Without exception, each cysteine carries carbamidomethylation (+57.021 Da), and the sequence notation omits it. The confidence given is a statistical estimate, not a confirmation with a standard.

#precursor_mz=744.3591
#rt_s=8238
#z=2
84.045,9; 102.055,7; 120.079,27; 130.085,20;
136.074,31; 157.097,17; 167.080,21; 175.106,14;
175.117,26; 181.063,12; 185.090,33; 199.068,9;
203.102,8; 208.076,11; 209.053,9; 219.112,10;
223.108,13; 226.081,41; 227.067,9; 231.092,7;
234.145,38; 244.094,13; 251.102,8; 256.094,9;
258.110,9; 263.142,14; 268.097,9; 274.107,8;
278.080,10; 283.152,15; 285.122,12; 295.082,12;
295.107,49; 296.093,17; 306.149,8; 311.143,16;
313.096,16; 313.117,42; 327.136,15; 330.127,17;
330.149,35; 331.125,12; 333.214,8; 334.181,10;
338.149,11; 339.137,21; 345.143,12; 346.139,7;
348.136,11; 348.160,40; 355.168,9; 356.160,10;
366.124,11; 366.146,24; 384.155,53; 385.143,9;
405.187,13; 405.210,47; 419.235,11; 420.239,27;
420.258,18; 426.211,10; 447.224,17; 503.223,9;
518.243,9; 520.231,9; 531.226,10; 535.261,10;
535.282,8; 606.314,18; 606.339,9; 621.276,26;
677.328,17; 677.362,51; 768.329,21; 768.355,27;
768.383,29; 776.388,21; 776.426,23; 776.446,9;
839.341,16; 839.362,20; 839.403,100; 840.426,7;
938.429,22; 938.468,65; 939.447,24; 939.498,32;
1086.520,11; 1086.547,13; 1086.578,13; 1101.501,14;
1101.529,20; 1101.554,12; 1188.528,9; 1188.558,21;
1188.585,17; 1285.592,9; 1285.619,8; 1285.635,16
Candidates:
1) ENSAFYVAADSVSK (99%)
Intensity explained: 34%; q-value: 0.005; Order not shown by the fragments: E1-N2, S13-K14
Identified fragments: 84.045 (imm(E-H2O)); 102.055 (a1); 120.079 (imm(F)); 130.085 (y1-NH3); 136.074 (imm(Y)); 226.081 (b2-H2O); 227.067 (b2-NH3); 234.145 (y2); 244.094 (b2); 256.094 (internal-ADS-H2O); 258.110 (internal-AAD); 274.107 (internal-ADS); 306.149 (internal-SAF); 313.117 (b3-H2O); 331.125 (b3); 333.214 (y3); 334.181 (internal-YVA); 345.143 (internal-AADS); 384.155 (b4-H2O); 385.143 (b4-NH3); 405.210 (internal-YVAA); 420.239 (y4); 518.243 (y5-NH3); 531.226 (b5-H2O); 535.261 (y10-NH3^2); 535.282 (y5); 606.314 (y6); 677.362 (y7); 776.426 (y8); 939.498 (y9); 1086.547 (y10)

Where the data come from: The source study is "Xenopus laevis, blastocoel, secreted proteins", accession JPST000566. Organism of origin: Xenopus laevis. Protease: trypsin.